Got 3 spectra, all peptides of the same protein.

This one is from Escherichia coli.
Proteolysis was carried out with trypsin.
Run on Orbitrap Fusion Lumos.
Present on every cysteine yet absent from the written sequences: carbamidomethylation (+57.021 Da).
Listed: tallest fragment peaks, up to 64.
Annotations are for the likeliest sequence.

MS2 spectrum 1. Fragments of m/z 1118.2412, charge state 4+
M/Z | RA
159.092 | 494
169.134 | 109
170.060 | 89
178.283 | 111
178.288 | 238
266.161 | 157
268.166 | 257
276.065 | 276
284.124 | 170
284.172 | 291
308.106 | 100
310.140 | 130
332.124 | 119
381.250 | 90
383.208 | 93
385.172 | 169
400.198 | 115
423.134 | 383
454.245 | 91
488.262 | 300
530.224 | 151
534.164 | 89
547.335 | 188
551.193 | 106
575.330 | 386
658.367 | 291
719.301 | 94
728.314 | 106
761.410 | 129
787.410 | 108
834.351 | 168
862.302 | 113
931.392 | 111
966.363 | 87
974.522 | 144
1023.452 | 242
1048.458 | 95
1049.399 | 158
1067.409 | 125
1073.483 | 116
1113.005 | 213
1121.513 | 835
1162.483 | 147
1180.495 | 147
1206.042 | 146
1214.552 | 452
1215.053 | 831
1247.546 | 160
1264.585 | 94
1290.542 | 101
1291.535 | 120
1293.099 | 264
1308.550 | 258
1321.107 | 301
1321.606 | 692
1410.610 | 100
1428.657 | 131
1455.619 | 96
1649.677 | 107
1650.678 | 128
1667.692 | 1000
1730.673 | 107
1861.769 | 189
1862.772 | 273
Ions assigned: 284.172 -> y2, 488.262 -> y4, 658.367 -> y6, 787.410 -> y7, 1247.546 -> y11, 1410.610 -> y12, 1667.692 -> y14, 834.351 -> y14(2+), 1861.769 -> y16, 931.392 -> y16(2+), 1023.452 -> y18(2+), 1121.513 -> y20(2+), 1214.552 -> y21(2+), 1321.107 -> y24(2+), 284.124 -> b3, 385.172 -> b4, 719.301 -> b7, 966.363 -> b9, 1067.409 -> b10, 1180.495 -> b11, 1308.550 -> b12, 1455.619 -> b13, 1730.673 -> b15, 266.161 -> y2-H2O, 1649.677 -> y14-H2O, 1650.678 -> y14-NH3, 1113.005 -> y20-NH3(2+), 1206.042 -> y21-NH3(2+), 530.224 -> b5-H2O, 862.302 -> b8-NH3, 1049.399 -> b10-H2O, 1162.483 -> b11-H2O, 1290.542 -> b12-H2O, 1291.535 -> b12-NH3, 268.166 -> internal-PVA, 276.065 -> internal-CD, 308.106 -> internal-FC, 381.250 -> internal-PVAI, 383.208 -> internal-VWP, 400.198 -> internal-GGVW, 423.134 -> internal-FCD, 454.245 -> internal-WPVA, 551.193 -> internal-QFCD, 575.330 -> internal-PVAIGH, 159.092 -> imm(W), 1215.053 -> y21(2+) iso1, 1321.606 -> y24(2+) iso1, 1862.772 -> y16 iso1
Top hit: GPETYGNCSTLQFCDVGGVWPVAIGHPCYGCNEEGIGFHK, 98%

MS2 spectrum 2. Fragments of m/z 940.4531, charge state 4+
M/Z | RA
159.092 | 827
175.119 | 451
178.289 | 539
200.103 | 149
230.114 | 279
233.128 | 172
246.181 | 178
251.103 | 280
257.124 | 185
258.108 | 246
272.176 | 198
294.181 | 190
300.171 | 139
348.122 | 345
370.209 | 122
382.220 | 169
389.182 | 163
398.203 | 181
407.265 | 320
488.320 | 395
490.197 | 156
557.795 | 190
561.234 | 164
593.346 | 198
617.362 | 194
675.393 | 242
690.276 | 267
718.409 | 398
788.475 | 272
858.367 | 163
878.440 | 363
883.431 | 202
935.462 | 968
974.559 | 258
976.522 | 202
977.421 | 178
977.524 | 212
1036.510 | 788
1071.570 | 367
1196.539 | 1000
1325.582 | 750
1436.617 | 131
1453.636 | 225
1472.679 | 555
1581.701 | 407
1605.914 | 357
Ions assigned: 175.119 -> y1, 488.320 -> y4, 617.362 -> y5, 718.409 -> y6, 878.440 -> y7, 935.462 -> y8, 1036.510 -> y9, 1196.539 -> y10, 1325.582 -> y11, 1453.636 -> y12, 1581.701 -> y14, 490.197 -> b5, 561.234 -> b6, 690.276 -> b7, 977.421 -> b10, 1472.679 -> b14, 883.431 -> b17(2+), 1436.617 -> y12-NH3, 858.367 -> b9-H2O, 200.103 -> internal-AQ, 230.114 -> internal-QE-CO, 257.124 -> internal-GAQ, 258.108 -> internal-QE, 272.176 -> internal-IW-CO, 294.181 -> internal-PPV, 300.171 -> internal-IW, 348.122 -> internal-AEM[+15.9949], 370.209 -> internal-IGAQ, 382.220 -> internal-PQR, 407.265 -> internal-PPVI, 593.346 -> internal-PPVIW, 675.393 -> internal-PQRPPV, 159.092 -> imm(W)
Top hit: AAAEM[+15.9949]AESVTNPQRPPVIWIGAQECTGCTESLLR, 99%

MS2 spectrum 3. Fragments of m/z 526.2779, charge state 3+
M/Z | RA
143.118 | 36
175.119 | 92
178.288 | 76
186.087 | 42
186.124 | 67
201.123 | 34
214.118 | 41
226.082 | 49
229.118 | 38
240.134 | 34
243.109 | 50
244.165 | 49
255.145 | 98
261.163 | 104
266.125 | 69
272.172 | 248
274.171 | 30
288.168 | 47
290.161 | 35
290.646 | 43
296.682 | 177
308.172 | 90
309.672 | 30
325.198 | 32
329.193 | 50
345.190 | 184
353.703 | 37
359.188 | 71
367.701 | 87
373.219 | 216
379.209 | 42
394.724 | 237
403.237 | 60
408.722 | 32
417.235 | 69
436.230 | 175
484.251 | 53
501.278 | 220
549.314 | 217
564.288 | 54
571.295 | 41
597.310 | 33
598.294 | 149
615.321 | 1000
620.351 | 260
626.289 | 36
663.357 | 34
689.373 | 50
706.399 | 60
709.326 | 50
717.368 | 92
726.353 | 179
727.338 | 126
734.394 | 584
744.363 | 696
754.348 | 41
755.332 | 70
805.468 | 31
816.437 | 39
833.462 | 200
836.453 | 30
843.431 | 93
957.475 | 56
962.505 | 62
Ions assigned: 175.119 -> y1, 272.172 -> y2, 373.219 -> y3, 501.278 -> y4, 615.321 -> y5, 744.363 -> y6, 843.431 -> y7, 957.475 -> y8, 308.172 -> b3, 436.230 -> b4, 549.314 -> b5, 620.351 -> b6, 734.394 -> b7, 367.701 -> b7(2+), 833.462 -> b8, 417.235 -> b8(2+), 962.505 -> b9, 255.145 -> y2-NH3, 484.251 -> y4-NH3, 597.310 -> y5-H2O, 598.294 -> y5-NH3, 726.353 -> y6-H2O, 727.338 -> y6-NH3, 290.161 -> b3-H2O, 717.368 -> b7-NH3, 359.188 -> b7-NH3(2+), 816.437 -> b8-NH3, 408.722 -> b8-NH3(2+), 143.118 -> a2, 706.399 -> a7, 805.468 -> a8, 186.087 -> internal-AN, 186.124 -> internal-NV-CO, 201.123 -> internal-VE-CO, 214.118 -> internal-NV, 229.118 -> internal-VE, 243.109 -> internal-NQ, 266.125 -> internal-HQ, 379.209 -> internal-IHQ
Top hit: GIHQLANVENQTPR, 99%

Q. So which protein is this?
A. Hydrogenase-2 small chain (hybO, P69743).

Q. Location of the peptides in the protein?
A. AAAEMAESVTNPQRPPVIWIGAQECTGCTESLLR (35-68), GPETYGNCSTLQFCDVGGVWPVAIGHPCYGCNEEGIGFHK (265-304), GIHQLANVENQTPR (305-318).

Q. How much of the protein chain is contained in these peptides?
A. 24% of the sequence (88 out of 372 residues).